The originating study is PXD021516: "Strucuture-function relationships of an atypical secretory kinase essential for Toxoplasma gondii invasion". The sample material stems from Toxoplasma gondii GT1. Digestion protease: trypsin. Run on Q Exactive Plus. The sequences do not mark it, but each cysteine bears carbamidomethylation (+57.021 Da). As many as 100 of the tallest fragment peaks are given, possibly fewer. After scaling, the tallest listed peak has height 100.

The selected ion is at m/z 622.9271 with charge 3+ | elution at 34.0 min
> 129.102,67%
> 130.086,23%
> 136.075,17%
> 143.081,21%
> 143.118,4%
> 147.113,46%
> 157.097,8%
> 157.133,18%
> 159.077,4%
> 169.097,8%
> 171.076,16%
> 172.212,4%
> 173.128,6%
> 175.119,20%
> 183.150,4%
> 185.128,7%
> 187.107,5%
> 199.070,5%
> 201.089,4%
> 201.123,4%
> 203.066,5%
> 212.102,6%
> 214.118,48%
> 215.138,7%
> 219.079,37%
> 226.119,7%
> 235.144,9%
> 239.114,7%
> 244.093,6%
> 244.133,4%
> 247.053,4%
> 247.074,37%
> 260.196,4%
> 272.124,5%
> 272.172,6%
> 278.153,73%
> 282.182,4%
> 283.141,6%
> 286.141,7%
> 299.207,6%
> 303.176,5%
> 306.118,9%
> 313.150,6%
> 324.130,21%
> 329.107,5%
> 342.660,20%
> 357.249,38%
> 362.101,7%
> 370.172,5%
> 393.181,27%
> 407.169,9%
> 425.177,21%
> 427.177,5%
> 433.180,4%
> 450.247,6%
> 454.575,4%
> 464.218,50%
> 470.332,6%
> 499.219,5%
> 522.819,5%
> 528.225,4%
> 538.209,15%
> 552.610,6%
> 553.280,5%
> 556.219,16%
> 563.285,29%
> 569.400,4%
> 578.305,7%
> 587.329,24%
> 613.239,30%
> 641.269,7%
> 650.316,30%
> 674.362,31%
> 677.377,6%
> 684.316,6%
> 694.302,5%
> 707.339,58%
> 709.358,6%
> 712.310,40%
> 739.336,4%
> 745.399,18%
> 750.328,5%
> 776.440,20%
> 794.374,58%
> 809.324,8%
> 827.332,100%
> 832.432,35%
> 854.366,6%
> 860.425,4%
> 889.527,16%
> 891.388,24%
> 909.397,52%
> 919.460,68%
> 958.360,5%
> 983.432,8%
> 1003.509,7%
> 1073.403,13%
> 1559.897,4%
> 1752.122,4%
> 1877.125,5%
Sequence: GEHTMGVDMDSGSVADMK
Certainty: almost certain
Other contenders: none in contention
Molecular formula: C73H119N21O30S3
Mass error: +0.0 ppm
Intensity explained: 59%
Backbone bonds with an ion: 15 of 17
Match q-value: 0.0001
From protein: CCT-beta (TGGT1_243710, S7UFS3)
Protein positions: 509-526
Peak identities: y1-H2O 129.102 | y1-NH3 130.086 | y1 147.113 | int GV 157.097 | a2 159.077 | int SV-H2O 169.097 | int SV 187.107 | int DS 203.066 | int DM-CO 219.079 | int HT 239.114 | int DM 247.074 | int GVD 272.124 | y2 278.153 | int VAD 286.141 | b3-H2O 306.118 | b3 324.130 | int DMD 362.101 | y3 393.181 | b4-H2O 407.169 | b4 425.177 | int HTMG 427.177 | y4 464.218 | a5 528.225 | b5-H2O 538.209 | b5 556.219 | y5 563.285 | b6 613.239 | y6 650.316 | a7 684.316 | b7-H2O 694.302 | y7 707.339 | b7 712.310 | y8 794.374 | b8-H2O 809.324 | b8 827.332 | y9-H2O 891.388 | y9 909.397 | b10 1073.403